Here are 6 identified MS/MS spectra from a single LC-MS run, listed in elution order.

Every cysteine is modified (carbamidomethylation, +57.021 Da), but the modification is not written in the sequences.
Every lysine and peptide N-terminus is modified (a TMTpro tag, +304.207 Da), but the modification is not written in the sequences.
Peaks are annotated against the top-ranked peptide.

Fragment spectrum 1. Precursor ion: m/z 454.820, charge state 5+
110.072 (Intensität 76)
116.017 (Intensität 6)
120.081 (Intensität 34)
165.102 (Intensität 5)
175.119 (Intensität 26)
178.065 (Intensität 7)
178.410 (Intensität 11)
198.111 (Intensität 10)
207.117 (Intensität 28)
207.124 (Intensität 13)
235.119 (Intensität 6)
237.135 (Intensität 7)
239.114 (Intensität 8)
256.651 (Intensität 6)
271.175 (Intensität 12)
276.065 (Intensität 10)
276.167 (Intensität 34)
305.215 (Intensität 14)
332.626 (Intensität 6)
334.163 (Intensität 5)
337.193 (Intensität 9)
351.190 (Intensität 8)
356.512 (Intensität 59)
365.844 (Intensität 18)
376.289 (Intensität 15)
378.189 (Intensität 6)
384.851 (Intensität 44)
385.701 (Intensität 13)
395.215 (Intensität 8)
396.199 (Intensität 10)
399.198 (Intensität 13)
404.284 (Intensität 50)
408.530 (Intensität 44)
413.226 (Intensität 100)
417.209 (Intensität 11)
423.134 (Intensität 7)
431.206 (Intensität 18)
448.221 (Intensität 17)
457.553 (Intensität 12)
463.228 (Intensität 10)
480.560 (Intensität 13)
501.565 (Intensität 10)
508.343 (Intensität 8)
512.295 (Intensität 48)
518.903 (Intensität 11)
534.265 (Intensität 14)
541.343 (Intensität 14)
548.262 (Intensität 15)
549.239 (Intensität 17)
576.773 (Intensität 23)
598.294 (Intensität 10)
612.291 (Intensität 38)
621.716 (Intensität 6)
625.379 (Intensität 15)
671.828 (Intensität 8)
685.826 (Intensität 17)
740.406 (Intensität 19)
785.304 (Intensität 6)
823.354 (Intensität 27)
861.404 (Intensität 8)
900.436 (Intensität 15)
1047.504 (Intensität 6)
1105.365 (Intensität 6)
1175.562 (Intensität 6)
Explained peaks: 175.119 [y1 +R], 276.167 [y2 +T], 413.226 [y3 +H], 207.117 [y3^2], 512.295 [y4 +V], 256.651 [y4^2], 625.379 [y5 +L], 740.406 [y6 +D], 900.436 [y7 +C], 1047.504 [y8 +F], 1175.562 [y10 +GA], 404.284 [b1 +V], 541.343 [b2 +H], 271.175 [b2^2], 351.190 [b3^2 +C], 861.404 [b4 +C], 431.206 [b4^2], 548.262 [b6^2 +PH], 365.844 [b6^3], 576.773 [b7^2 +G], 384.851 [b7^3], 612.291 [b8^2 +A], 408.530 [b8^3], 685.826 [b9^2 +F], 457.553 [b9^3], 823.354 [b11^2 +CD], 549.239 [b11^3], 395.215 [y3-18], 396.199 [y3-17], 198.111 [y3-18^2], 376.289 [a1], 207.124 [internal PH-28], 235.119 [internal PH], 237.135 [internal VH], 239.114 [internal HT], 276.065 [internal CD], 423.134 [internal FCD], 110.072 [imm(H)], 120.081 [imm(F)], 305.215 [whole tag]
Proposed peptide: VHCCPHGAFCDLVHTR, near certain, 99%
Chemical formula: C90[13C]7H149N29[15N]2O26S3; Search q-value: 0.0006; Source protein: Progranulin (GRN, P28799); Order taken from the database: P5-H6

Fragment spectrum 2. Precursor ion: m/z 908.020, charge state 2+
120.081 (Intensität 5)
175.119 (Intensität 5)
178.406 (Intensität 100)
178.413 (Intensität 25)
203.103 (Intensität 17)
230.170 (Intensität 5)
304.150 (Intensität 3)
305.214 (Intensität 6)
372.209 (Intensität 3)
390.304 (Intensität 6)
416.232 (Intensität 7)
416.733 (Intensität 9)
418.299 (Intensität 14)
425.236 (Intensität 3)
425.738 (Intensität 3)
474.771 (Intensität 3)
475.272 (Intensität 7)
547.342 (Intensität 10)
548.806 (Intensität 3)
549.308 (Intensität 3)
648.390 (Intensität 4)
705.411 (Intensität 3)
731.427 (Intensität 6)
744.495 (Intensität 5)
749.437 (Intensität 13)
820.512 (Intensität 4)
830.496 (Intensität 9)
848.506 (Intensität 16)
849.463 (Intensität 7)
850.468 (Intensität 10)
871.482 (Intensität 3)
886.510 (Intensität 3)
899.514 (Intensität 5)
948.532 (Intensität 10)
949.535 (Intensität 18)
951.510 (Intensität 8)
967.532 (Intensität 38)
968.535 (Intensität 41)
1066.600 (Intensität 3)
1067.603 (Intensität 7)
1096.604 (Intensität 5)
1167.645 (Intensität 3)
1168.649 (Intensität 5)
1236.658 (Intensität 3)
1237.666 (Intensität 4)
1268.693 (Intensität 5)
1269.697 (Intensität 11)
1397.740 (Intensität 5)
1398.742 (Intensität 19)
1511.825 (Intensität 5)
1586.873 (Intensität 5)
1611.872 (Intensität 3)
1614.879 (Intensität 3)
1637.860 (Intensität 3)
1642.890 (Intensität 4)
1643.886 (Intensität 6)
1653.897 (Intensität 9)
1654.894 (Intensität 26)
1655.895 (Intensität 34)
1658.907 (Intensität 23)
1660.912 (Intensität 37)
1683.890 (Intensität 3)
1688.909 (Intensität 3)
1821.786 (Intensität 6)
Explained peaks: 175.119 [y1 +R], 967.532 [y9], 1066.600 [y10 +V], 1167.645 [y11 +T], 1268.693 [y12 +T], 1397.740 [y13 +E], 418.299 [b1 +I], 547.342 [b2 +E], 648.390 [b3 +T], 749.437 [b4 +T], 848.506 [b5 +V], 731.427 [b4-18], 830.496 [b5-18], 1168.649 [b9-18], 390.304 [a1], 820.512 [a5], 899.514 [precursor-17^2], 305.214 [whole tag], 968.535 [y9 13C]
Proposed peptide: IETTVPPSGLNLNR, very likely, 90%
Chemical formula: C73[13C]7H136N20[15N]2O25; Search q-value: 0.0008; Source protein: DNA (cytosine-5)-methyltransferase 1 (DNMT1, P26358); Order taken from the database: P6-N13

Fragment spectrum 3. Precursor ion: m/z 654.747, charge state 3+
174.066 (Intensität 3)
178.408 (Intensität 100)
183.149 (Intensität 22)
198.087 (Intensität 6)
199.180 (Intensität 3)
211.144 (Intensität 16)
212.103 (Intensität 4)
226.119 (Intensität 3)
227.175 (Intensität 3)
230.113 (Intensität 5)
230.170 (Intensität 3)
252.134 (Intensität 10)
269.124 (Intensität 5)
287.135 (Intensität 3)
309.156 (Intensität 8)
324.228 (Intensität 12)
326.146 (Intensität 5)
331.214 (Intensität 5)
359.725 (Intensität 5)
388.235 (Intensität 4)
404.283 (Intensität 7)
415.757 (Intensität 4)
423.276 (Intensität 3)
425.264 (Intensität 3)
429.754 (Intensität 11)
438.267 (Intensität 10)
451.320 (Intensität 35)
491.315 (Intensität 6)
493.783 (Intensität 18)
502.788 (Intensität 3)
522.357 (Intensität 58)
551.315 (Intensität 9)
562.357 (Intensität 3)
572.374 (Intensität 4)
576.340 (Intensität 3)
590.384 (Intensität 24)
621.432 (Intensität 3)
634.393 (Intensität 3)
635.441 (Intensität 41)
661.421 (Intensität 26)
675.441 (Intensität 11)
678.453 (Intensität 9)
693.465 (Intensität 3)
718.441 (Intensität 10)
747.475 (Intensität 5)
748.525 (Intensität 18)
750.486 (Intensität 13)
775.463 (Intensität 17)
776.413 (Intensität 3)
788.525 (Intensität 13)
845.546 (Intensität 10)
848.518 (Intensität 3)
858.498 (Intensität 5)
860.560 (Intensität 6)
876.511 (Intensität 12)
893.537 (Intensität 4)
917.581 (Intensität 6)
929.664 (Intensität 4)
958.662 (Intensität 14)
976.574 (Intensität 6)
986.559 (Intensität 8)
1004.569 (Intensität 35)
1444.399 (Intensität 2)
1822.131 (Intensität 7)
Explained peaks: 451.320 [y1 +K], 522.357 [y2 +A], 635.441 [y3 +L], 748.525 [y4 +L], 958.662 [y6 +PL], 404.283 [b1 +V], 491.315 [b2 +S], 590.384 [b3 +V], 661.421 [b4 +A], 718.441 [b5 +G], 775.463 [b6 +G], 876.511 [b7 +T], 1004.569 [b8 +Q], 572.374 [b3-18], 858.498 [b7-18], 986.559 [b8-18], 848.518 [a7], 976.574 [a8], 183.149 [internal PL-28], 199.180 [internal LL-28], 211.144 [internal PL], 212.103 [internal TQ-18], 226.119 [internal QP], 227.175 [internal LL], 230.113 [internal TQ], 269.124 [internal GTQ-18], 287.135 [internal GTQ], 324.228 [internal PLL]
Proposed peptide: VSVAGGTQPLLLAK, near certain, 99%
Chemical formula: C77[13C]14H158N18[15N]4O24; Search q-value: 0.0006; Source protein: Zinc finger homeobox protein 4 (ZFHX4, Q86UP3); Order taken from the database: P9-L10

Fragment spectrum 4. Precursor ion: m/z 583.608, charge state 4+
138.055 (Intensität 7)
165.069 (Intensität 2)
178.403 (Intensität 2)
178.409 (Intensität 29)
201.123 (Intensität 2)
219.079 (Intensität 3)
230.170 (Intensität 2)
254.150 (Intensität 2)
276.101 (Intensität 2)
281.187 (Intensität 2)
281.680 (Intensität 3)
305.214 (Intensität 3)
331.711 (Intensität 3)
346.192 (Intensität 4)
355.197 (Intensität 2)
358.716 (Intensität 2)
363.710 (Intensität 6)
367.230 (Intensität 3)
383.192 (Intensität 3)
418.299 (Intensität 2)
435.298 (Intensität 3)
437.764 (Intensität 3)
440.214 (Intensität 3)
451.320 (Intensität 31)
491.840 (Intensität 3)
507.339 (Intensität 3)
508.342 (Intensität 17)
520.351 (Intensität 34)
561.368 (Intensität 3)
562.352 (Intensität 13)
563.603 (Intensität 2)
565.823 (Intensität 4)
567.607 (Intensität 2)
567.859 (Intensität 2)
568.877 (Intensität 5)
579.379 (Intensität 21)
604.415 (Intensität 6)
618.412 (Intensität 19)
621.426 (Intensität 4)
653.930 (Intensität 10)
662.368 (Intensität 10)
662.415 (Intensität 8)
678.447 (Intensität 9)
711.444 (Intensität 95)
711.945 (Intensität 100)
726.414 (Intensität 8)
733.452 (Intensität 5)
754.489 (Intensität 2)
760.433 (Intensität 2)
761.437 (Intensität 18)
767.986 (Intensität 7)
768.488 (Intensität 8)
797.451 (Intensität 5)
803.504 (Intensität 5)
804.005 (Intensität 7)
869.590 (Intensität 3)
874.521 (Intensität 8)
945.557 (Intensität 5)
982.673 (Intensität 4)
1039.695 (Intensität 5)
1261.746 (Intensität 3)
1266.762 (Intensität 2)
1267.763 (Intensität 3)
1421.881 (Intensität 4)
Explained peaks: 451.320 [y1 +K], 579.379 [y2 +Q], 726.414 [y3 +M(+15.99)], 363.710 [y3^2], 797.451 [y4 +A], 869.590 [b5], 435.298 [b5^2], 982.673 [b6 +L], 491.840 [b6^2], 1039.695 [b7 +G], 520.351 [b7^2], 568.877 [b8^2 +P], 618.412 [b9^2 +V], 653.930 [b10^2 +A], 1421.881 [b11 +D], 711.444 [b11^2], 767.986 [b12^2 +I], 803.504 [b13^2 +A], 561.368 [y2-18], 562.352 [y2-17], 281.680 [y2-17^2], 662.415 [y3-64], 331.711 [y3-64^2], 355.197 [y3-17^2], 733.452 [y4-64], 567.607 [precursor-64^4], 219.079 [internal AM(+15.99)], 254.150 [internal GPV], 276.101 [internal M(+15.99)Q], 383.192 [internal PVAD], 305.214 [whole tag], 567.859 [precursor-64^4 13C], 711.945 [b11^2 13C], 768.488 [b12^2 13C], 804.005 [b13^2 13C]
Proposed peptide: RPVVILGPVADIAM(+15.99)QK, near certain, 99%
Chemical formula: C93[13C]14H185N23[15N]4O27S; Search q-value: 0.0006; Source protein: Tight junction protein ZO-3 (TJP3, O95049); Order taken from the database: R1-I5

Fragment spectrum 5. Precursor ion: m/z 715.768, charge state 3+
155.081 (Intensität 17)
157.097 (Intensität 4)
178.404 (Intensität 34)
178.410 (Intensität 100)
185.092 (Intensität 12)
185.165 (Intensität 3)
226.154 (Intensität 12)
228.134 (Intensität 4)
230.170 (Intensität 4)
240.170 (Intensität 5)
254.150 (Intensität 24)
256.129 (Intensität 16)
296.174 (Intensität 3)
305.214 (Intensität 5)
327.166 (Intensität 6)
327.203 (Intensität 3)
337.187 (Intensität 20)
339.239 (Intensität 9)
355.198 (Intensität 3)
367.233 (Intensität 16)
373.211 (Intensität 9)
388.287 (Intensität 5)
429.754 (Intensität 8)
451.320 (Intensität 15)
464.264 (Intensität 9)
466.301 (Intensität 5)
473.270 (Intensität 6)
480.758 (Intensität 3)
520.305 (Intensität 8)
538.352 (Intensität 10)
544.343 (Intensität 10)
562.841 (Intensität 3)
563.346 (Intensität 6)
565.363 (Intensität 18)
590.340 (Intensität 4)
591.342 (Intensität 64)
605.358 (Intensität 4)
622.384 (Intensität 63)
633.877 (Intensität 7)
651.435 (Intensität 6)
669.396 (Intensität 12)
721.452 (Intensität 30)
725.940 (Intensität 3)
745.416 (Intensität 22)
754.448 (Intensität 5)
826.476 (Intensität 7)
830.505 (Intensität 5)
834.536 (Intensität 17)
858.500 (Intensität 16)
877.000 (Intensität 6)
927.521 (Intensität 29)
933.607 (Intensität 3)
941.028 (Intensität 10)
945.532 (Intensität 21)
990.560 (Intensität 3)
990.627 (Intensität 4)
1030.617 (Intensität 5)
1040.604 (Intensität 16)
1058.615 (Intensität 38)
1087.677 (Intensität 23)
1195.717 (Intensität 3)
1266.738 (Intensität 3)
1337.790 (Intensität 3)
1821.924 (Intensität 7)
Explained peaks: 451.320 [y1 +K], 565.363 [y2 +N], 622.384 [y3 +G], 721.452 [y4 +V], 834.536 [y5 +L], 933.607 [y6 +V], 990.627 [y7 +G], 1087.677 [y8 +P], 544.343 [y8^2], 520.305 [b2 +SQ], 591.342 [b3 +A], 745.416 [b5 +PG], 858.500 [b6 +I], 945.532 [b7 +S], 1058.615 [b8 +L], 605.358 [y3-17], 927.521 [b7-18], 1040.604 [b8-18], 563.346 [a3], 830.505 [a6], 1030.617 [a8], 155.081 [internal PG], 157.097 [internal GV], 254.150 [internal PGV], 355.198 [internal PGIS], 367.233 [internal LPGV], 466.301 [internal PGVLV], 305.214 [whole tag]
Proposed peptide: SQAPGISLPGVLVGNK, near certain, 99%
Chemical formula: C84[13C]14H167N21[15N]4O27; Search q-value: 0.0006; Source protein: Intraflagellar transport protein 27 homolog (IFT27, Q9BW83); Order taken from the database: S1-Q2, P4-G5

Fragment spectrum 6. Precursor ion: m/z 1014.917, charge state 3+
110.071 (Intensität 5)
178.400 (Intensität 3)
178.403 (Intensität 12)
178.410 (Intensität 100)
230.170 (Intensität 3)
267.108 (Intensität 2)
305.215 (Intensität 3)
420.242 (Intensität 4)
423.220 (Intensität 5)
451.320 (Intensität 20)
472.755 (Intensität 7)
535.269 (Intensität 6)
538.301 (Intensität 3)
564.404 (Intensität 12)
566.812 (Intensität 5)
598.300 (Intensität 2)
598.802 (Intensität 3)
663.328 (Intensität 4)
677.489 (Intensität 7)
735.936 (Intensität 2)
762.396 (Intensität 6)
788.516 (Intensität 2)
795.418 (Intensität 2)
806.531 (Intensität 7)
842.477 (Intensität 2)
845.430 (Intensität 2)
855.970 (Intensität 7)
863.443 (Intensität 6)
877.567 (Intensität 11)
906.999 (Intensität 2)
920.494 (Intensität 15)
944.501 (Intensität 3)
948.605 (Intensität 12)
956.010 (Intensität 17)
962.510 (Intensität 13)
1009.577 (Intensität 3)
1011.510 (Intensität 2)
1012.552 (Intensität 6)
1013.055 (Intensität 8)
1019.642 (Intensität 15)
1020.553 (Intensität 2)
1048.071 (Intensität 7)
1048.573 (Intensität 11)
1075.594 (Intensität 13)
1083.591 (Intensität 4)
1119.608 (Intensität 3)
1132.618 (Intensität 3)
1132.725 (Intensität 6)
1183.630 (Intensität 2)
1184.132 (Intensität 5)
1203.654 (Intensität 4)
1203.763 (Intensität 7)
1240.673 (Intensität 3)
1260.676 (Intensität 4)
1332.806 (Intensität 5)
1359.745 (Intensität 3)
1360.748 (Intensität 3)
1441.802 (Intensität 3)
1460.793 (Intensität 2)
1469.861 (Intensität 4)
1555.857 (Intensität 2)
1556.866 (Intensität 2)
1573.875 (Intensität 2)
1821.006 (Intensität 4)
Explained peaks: 451.320 [y1 +K], 564.404 [y2 +L], 677.489 [y3 +L], 806.531 [y4 +E], 877.567 [y5 +A], 948.605 [y6 +A], 1019.642 [y7 +A], 1132.725 [y8 +L], 1203.763 [y9 +A], 1332.806 [y10 +E], 1469.861 [y11 +H], 420.242 [b1 +D], 535.269 [b2 +D], 663.328 [b3 +Q], 762.396 [b4 +V], 863.443 [b5 +T], 962.510 [b6 +V], 1075.594 [b7 +I], 1132.618 [b8 +G], 1203.654 [b9 +A], 1260.676 [b10 +G], 1359.745 [b11 +V], 1460.793 [b12 +T], 1573.875 [b13 +L], 855.970 [b14^2 +H], 920.494 [b15^2 +E], 956.010 [b16^2 +A], 1012.552 [b17^2 +L], 1048.071 [b18^2 +A], 1083.591 [b19^2 +A], 1183.630 [b21^2 +AE], 788.516 [y4-18], 845.430 [b5-18], 944.501 [b6-18], 1555.857 [b13-18], 267.108 [internal HE], 110.071 [imm(H)], 305.215 [whole tag], 1013.055 [b17^2 13C], 1048.573 [b18^2 13C], 1184.132 [b21^2 13C], 1360.748 [b11 13C], 1556.866 [b13-18 13C]
Proposed peptide: DDQVTVIGAGVTLHEALAAAELLK, near certain, 99%
Chemical formula: C123[13C]14H230N30[15N]4O42; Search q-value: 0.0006; Source protein: Transketolase (TKT, P29401); Order taken from the database: none

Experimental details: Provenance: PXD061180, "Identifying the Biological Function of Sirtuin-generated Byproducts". The biological source of the sample is Homo sapiens. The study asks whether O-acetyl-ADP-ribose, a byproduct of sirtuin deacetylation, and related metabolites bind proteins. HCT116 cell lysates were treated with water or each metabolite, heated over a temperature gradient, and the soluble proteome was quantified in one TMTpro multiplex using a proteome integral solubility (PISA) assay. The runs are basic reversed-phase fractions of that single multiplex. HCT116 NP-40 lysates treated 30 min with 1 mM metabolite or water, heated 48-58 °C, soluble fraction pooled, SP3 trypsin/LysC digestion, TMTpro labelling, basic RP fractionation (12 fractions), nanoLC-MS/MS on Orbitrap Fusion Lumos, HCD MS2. Sample conditions: strain: HCT116; material: cell lysate; extract: soluble fraction after 48-58 °C heat gradient; multiplexed treatments: water control, O-acetyl-ADP-ribose, ADP-ribose, nicotinamide, NAD, AMP (1 mM each). Peptides were produced with trypsin as the protease. MS instrument: Orbitrap Fusion Lumos | fragmentation: HCD.